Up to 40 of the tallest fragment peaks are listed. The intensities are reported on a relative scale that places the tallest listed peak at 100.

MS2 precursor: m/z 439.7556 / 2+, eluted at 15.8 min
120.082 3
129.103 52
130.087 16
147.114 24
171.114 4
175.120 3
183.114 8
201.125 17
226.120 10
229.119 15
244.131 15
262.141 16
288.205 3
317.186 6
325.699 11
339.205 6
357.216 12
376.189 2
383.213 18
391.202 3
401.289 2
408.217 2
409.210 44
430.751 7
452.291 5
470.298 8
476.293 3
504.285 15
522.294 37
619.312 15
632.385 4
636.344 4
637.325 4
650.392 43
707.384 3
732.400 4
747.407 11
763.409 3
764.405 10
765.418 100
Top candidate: IDKIFDK [very high]
Modified residues: none | Elemental formula: C41H67N9O12 | Error: +6.5 ppm | Bond coverage: 6 of 6 | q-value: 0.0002 | From protein: Response regulator (C3Y92_11525, A0A4P6HM72) | Position in protein: 121-127 | Measured neutral mass: 877.497 Da
Assignments:
  765.418 y6
  129.103 y1-H2O
  409.210 y3
  650.392 y5
  522.294 y4
  147.114 y1
  383.213 y6 2+
  201.125 a2
  262.141 y2
  130.087 y1-NH3
  244.131 y2-H2O
  504.285 y4-H2O
  229.119 b2
  357.216 b3
  747.407 y6-H2O
  325.699 y5 2+
  470.298 b4
  430.751 p-H2O 2+
  339.205 b3-H2O
  317.186 y5-NH3 2+
  452.291 b4-H2O
  632.385 y5-H2O
  732.400 b6
  391.202 y3-H2O
  120.082 immonium F
  376.189 IFD internal

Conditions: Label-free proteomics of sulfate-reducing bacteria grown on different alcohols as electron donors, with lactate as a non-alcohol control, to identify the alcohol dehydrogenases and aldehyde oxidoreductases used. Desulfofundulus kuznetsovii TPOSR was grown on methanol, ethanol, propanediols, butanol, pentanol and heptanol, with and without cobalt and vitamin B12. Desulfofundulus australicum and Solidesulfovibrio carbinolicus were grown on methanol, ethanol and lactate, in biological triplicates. Sample conditions: material: cells; genotype: wild type; treatment: electron donor: methanol; dose: 20 mM; medium: sulfate basal medium with cobalt and vitamin B12; time: mid-exponential phase. The proteins had been digested by trypsin. Tandem mass spectra were obtained on Orbitrap Exploris 480 by means of HCD fragmentation.